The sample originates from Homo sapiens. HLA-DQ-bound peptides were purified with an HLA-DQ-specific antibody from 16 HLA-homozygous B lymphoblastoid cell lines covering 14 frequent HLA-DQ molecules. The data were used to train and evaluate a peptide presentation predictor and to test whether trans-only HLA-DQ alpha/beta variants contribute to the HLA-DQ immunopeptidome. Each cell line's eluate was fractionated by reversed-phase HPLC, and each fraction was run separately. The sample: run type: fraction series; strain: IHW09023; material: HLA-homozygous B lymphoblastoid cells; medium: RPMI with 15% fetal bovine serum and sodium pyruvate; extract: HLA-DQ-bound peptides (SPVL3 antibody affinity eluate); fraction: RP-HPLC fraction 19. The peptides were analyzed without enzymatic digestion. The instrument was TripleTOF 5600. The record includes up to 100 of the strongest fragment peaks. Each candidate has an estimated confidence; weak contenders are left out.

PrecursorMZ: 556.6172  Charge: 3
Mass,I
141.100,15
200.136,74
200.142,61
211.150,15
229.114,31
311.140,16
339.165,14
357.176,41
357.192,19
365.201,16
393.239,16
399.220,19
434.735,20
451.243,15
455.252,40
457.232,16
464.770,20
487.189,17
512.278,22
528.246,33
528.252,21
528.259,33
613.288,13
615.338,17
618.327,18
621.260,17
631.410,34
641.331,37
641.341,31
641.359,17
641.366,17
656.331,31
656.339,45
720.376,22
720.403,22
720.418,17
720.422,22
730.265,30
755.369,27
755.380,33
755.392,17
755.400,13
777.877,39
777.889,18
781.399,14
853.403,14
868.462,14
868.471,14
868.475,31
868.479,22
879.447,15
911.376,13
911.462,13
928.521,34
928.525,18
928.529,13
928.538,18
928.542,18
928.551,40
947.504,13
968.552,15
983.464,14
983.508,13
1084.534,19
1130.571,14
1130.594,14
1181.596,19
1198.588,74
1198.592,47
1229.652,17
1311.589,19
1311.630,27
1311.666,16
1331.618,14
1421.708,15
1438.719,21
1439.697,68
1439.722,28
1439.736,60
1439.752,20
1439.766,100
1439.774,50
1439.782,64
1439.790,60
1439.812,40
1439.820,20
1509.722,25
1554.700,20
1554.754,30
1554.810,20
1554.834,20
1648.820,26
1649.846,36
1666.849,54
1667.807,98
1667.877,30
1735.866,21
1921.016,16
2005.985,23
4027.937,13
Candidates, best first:
- IDQINTDLNLERSH 0.99
Modified residues: none | Formula: C69H114N22O26 | Calculated monoisotopic mass: 1666.8275 Da | Explained intensity: 19% | Backbone bonds with an ion: 10 of 13 | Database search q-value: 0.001 | Order not shown by the fragments: E11-H14
What each peak is:
* 528.252 = y4
* 641.341 = y5
* 755.380 = y6
* 868.462 = y7
* 434.735 = y7^2+
* 983.508 = y8
* 1084.534 = y9
* 1198.588 = y10
* 1311.666 = y11
* 656.339 = y11^2+
* 1439.722 = y12
* 720.376 = y12^2+
* 1554.754 = y13
* 777.877 = y13^2+
* 229.114 = b2
* 357.176 = b3
* 1421.708 = y12-18
* 339.165 = b3-18